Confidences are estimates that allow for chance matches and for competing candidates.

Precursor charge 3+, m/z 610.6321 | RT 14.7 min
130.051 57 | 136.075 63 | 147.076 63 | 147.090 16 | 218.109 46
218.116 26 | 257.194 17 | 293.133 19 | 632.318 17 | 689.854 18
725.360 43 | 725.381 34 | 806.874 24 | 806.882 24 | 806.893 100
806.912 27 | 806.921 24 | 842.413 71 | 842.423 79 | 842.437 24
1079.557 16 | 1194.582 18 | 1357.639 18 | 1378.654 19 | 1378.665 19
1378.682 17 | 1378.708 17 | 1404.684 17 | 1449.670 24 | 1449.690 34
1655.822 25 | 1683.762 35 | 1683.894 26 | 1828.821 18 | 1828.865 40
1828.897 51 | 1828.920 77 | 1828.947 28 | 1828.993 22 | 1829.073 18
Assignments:
147.076: y1 +Q
218.116: y2 +A
632.318: b11^2
1378.682: b12 +D
689.854: b12^2
1449.690: b13 +A
725.360: b13^2
806.893: b14^2 +Y
842.413: b15^2 +A
130.051: y1-17
136.075: imm Y
Ranked matches:
1) SPADNKRYIFADAYAQ [highly likely, 90%]
Modifications: none
Calculated monoisotopic mass: 1828.8744 Da
Precursor mass error: +0.0 ppm
Explained intensity: 38%
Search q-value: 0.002

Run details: Taxonomy: Homo sapiens. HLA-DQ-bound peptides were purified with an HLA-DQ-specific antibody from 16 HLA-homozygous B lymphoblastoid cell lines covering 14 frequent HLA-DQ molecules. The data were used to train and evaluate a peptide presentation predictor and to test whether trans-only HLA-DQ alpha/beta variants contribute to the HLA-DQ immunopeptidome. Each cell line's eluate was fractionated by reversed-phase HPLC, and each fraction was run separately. Sample details: run type: fraction series; strain: IHW09004; material: HLA-homozygous B lymphoblastoid cells; medium: RPMI with 15% fetal bovine serum and sodium pyruvate; extract: HLA-DQ-bound peptides (SPVL3 antibody affinity eluate); fraction: RP-HPLC fraction 20. Enzyme field: none; sample not digested. The mass spectrometer was TripleTOF 5600.